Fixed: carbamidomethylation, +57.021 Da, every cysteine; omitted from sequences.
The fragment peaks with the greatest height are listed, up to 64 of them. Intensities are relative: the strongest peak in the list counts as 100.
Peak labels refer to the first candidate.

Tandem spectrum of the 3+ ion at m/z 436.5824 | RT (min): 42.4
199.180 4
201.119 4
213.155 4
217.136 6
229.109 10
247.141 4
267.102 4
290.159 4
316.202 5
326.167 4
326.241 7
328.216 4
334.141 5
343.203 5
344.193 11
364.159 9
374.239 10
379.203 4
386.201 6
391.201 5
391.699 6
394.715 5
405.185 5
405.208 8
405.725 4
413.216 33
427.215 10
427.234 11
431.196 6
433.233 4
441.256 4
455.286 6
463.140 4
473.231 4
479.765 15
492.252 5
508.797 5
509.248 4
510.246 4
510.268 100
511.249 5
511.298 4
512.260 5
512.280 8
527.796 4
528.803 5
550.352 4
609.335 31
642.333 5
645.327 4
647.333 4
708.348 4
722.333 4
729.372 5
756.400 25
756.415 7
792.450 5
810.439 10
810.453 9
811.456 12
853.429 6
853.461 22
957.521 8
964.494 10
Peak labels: 413.22 (y3 +HEK), 510.27 (y4 +P), 609.34 (y5 +V), 756.40 (y6 +F), 853.46 (y7 +P), 427.23 (y7 2+), 326.24 (b3 +LLV), 455.29 (b4 +E), 492.25 (y4-H2O), 964.49 (y8-H2O), 199.18 (a2), 364.16 (internal-PHE)
Suggested sequence: LLVEPFVPHEK [high, 99%]
PTMs: none | Chemical formula: C63H98N14O16 | Calculated monoisotopic mass: 1306.7285 Da | Precursor error: -2.4 ppm | Bond coverage: 6 of 10 | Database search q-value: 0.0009 | Taxon: Candidatus Lokiarchaeum | Neutral mass: 1306.725 Da | Order taken from the database: L1-V3, H9-K11

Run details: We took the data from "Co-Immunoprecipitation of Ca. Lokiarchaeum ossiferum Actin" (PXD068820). Origin (species): Candidatus Lokiarchaeum ossiferum. The sample: material: formaldehyde-crosslinked cell lysate; treatment: IgG beads (control); extract: immunoprecipitation, on-bead digest. For digestion, trypsin was used. The experiment used timsTOF HT as its mass spectrometer.